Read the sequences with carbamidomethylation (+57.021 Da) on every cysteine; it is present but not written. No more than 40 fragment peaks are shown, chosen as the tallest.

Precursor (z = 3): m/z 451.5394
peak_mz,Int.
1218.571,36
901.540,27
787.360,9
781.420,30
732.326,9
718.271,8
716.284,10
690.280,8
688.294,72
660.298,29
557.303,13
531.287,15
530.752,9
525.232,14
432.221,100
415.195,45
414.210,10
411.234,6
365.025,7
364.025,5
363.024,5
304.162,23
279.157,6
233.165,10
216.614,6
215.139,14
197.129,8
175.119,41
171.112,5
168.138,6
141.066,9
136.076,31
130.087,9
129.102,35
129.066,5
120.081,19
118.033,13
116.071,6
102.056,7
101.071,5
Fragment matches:
ion	m/z
y1	175.12
y2	304.16
y3	432.22
y3²⁺	216.61
b8²⁺	525.23
y3-H2O	414.21
y3-NH3	415.20
a2	215.14
Imm-Q	101.07
Imm-E	102.06
Imm-F	120.08
Imm-Y	136.08
What it could be:
1) LEHFCAYQER (good)
Mods: only the fixed ones | Calculated mass: 1351.5979 Da | Share of listed intensity explained: 43% | Bond coverage: 3 of 9 | Neutral mass: 1351.596 Da

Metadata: Sample: Flavobacterium johnsoniae. Sample conditions: strain: CJ1827 (streptomycin-resistant derivative of ATCC 17061); material: cell lysate; medium: Casitone Yeast Extract (CYE); extract: anti-GFP co-immunoprecipitation after DSSO cross-linking. Peptides were generated by digestion with trypsin. Data were collected on Q Exactive Plus. Fragments with a clear isotope pattern were recalculated as singly charged ions.